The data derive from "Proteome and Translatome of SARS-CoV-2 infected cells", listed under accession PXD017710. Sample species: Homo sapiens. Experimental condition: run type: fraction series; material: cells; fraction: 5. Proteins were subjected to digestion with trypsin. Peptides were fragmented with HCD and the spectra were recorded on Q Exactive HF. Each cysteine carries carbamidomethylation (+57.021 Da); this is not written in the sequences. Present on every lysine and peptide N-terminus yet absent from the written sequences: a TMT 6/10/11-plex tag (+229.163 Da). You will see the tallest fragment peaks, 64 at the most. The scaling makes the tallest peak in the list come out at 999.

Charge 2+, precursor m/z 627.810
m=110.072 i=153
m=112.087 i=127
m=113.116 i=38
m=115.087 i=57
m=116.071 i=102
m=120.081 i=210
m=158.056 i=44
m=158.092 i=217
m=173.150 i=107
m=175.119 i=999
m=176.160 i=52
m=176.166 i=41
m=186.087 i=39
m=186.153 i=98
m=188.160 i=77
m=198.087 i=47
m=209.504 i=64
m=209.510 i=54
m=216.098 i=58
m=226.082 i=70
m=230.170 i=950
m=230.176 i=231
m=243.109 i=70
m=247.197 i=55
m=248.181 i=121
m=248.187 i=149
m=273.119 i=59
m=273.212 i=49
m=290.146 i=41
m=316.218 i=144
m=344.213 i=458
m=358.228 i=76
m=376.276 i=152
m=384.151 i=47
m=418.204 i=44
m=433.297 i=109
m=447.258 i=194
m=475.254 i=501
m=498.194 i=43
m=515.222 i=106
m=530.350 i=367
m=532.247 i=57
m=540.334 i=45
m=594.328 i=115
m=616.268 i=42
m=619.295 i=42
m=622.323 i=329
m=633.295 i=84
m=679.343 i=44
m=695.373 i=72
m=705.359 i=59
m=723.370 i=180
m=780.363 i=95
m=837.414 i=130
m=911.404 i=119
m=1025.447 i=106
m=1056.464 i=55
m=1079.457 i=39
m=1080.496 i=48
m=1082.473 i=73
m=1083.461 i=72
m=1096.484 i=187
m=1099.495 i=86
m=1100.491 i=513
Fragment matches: 175.119 = y1; 230.170 = intact tag; 475.254 = b2; 344.213 = b1; 622.323 = b3; 158.092 = y1-NH3; 120.081 = immonium F; 447.258 = a2; 723.370 = b4; 316.218 = a1; 837.414 = b5; 112.087 = immonium R-NH3; 911.404 = y7; 594.328 = a3; 515.222 = y4-NH3; 780.363 = y6; 633.295 = y5; 695.373 = a4; 243.109 = int. NQ; 705.359 = b4-H2O; 273.119 = y2-NH3; 216.098 = int. TN; 532.247 = y4; 1080.496 = b7; 198.087 = int. TN-H2O; 418.204 = y3; 619.295 = precursor-NH3(2+); 616.268 = y5-NH3; 290.146 = y2
Suggested sequence: NMFTNQDR
Match confidence: almost certain, 99%
Modifications: only the fixed ones | Molecular formula: C49[13C]4H84N15[15N]O17S | Matched intensity: 61% | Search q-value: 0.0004 | Residues whose order the peaks leave open: none